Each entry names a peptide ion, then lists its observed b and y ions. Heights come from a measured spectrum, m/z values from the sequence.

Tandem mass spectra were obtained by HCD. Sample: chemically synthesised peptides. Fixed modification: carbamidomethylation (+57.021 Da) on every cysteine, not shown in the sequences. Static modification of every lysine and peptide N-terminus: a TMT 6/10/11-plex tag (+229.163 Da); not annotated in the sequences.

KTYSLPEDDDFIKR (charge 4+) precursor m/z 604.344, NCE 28
<peaks>
175.119 <15> [y1]
266.692 <1> [y2^2+]
294.218 <8> [b1^2+]
323.234 <2> [y3^2+]
344.742 <6> [b2^2+]
396.768 <100> [y4^2+]
426.273 <10> [b3^2+]
454.282 <62> [y5^2+]
469.789 <20> [b4^2+]
511.795 <40> [y6^2+]
526.331 <33> [b5^2+]
569.309 <10> [y7^2+]
587.428 <2> [b1]
633.830 <3> [y8^2+]
639.379 <12> [b7^2+]
682.356 <22> [y9^2+]
696.892 <28> [b8^2+]
738.898 <3> [y10^2+]
747.419 <12> [b13^3+]
754.406 <55> [b9^2+]
782.414 <7> [y11^2+]
811.919 <34> [b10^2+]
863.946 <2> [y12^2+]
885.454 <3> [b11^2+]
914.470 <4> [y13^2+]
938.571 <2> [b4]
1051.655 <4> [b5]
</peaks>

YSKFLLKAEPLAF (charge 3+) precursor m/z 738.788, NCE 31
<peaks>
166.086 <18> [y1]
237.123 <13> [y2]
393.234 <10> [b1]
419.265 <10> [b3^2+]
447.260 <46> [y4]
480.266 <3> [b2]
492.800 <13> [b4^2+]
549.342 <28> [b5^2+]
576.303 <5> [y5]
605.884 <21> [b6^2+]
689.421 <5> [y10^2+]
784.513 <23> [b7^2+]
820.031 <21> [b8^2+]
868.050 <5> [y11^2+]
884.552 <100> [b9^2+]
911.566 <23> [y12^2+]
933.079 <5> [b10^2+]
989.621 <18> [b11^2+]
1004.598 <5> [y7]
1025.139 <8> [b12^2+]
1097.676 <3> [b5]
1117.682 <8> [y8]
1230.766 <3> [y9]
</peaks>

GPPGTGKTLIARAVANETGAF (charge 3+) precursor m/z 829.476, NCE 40
<peaks>
166.086 <100> [y1]
237.123 <27> [y2]
287.192 <96> [b1]
294.145 <4> [y3]
384.244 <20> [b2]
395.193 <4> [y4]
527.326 <23> [b7^2+]
538.319 <9> [b4]
577.850 <28> [b8^2+]
634.392 <43> [b9^2+]
639.366 <10> [b5]
690.934 <37> [b10^2+]
696.388 <4> [b6]
726.453 <24> [b11^2+]
804.503 <8> [b12^2+]
840.022 <7> [b13^2+]
896.020 <5> [y15^2+]
975.055 <4> [y17^2+]
982.096 <13> [b16^2+]
1003.565 <4> [y18^2+]
1046.618 <15> [b17^2+]
1052.092 <12> [y19^2+]
1100.618 <20> [y20^2+]
1106.559 <9> [y11]
1125.652 <11> [b19^2+]
1219.643 <7> [y12]
1332.727 <6> [y13]
1433.775 <8> [y14]
</peaks>

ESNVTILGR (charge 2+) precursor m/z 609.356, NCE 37
<peaks>
175.119 <53> [y1]
232.140 <13> [y2]
345.224 <12> [y3]
359.213 <25> [b1]
446.245 <10> [b2]
458.309 <7> [y4]
559.356 <15> [y5]
560.288 <52> [b3]
658.425 <10> [y6]
659.356 <56> [b4]
760.404 <100> [b5]
772.468 <11> [y7]
859.500 <53> [y8]
873.488 <44> [b6]
986.572 <13> [b7]
1043.593 <22> [b8]
</peaks>

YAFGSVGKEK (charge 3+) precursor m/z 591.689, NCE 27
<peaks>
376.276 <60> [y1]
393.234 <79> [b1]
460.302 <49> [y4^2+]
464.271 <49> [b2]
505.318 <18> [y2]
509.837 <21> [y5^2+]
553.353 <11> [y6^2+]
581.863 <56> [y7^2+]
611.339 <25> [b3]
634.874 <17> [b8^2+]
655.398 <61> [y8^2+]
668.361 <11> [b4]
690.916 <100> [y9^2+]
699.395 <28> [b9^2+]
755.393 <10> [b5]
854.461 <7> [b6]
</peaks>